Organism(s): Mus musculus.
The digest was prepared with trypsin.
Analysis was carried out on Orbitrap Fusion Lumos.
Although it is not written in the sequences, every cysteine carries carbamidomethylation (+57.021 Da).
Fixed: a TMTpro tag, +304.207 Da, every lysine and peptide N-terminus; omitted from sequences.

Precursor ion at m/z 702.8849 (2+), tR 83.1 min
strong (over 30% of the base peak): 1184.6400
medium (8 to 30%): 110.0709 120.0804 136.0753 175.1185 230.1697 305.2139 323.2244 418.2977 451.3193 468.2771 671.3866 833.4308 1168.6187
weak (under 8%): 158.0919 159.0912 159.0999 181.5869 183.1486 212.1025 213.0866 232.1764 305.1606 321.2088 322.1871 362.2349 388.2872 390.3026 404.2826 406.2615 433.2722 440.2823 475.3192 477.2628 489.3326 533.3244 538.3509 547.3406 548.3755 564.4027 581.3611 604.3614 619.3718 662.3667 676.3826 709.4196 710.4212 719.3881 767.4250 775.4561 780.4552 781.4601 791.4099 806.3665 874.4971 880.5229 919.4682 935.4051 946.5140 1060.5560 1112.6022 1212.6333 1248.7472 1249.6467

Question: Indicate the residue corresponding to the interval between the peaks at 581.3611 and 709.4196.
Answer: The separation is 128.0585, consistent with glutamine (Q) at residue mass 128.0586.

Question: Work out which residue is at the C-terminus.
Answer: It is arginine (R).

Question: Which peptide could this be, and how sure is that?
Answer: YLQAVGM[Oxidation]FR (very strong)

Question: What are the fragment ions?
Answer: 305.21 -> tag ion, 468.28 -> b1, 120.08 -> imm(F), 175.12 -> y1, 136.08 -> imm(Y), 440.28 -> a1, 581.36 -> b2, 1212.63 -> b8-H2O, 322.19 -> y2, 305.16 -> y2-NH3, 158.09 -> y1-NH3, 709.42 -> b3, 780.46 -> b4

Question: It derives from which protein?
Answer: Cytoplasmic aconitate hydratase (Aco1, P28271), residues 336 to 344.

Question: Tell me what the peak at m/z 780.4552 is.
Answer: The annotation at m/z 780.4552 is b4, which stands for the first 4 residues (YLQA), charge 1+.